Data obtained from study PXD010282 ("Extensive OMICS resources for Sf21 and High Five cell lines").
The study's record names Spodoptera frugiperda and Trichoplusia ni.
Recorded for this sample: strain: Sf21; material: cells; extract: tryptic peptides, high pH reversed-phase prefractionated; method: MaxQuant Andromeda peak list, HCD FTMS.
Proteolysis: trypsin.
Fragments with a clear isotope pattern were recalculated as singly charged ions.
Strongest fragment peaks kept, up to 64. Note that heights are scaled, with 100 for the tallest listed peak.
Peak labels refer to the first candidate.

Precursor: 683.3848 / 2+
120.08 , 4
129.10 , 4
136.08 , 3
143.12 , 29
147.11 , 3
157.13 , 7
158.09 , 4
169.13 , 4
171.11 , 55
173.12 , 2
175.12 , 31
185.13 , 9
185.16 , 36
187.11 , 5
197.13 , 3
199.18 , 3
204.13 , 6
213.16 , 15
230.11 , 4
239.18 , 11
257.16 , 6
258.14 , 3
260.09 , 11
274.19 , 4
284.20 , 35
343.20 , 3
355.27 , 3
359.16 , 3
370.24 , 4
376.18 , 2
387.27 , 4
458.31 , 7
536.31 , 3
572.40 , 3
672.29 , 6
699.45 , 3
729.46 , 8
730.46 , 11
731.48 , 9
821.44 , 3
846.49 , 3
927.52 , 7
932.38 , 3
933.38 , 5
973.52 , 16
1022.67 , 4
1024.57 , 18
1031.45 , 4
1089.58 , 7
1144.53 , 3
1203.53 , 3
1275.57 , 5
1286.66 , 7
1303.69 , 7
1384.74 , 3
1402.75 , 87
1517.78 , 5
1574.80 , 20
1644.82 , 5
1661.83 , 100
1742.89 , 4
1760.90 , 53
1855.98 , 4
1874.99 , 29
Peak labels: {"147.11": "y(1) +K", "204.13": "y(2) +G", "376.18": "y(4) +GN(+0.98)", "927.52": "y(9)", "1024.57": "y(10) +P", "213.16": "b(2) +VL", "536.31": "b(5) +EPP", "129.10": "y(1)-18", "187.11": "y(2)-17", "359.16": "y(4)-17", "185.16": "a(2)"}
Match: VLEPPVLEIGN(+0.98)GK (weak)
Observed mass: 1364.755 Da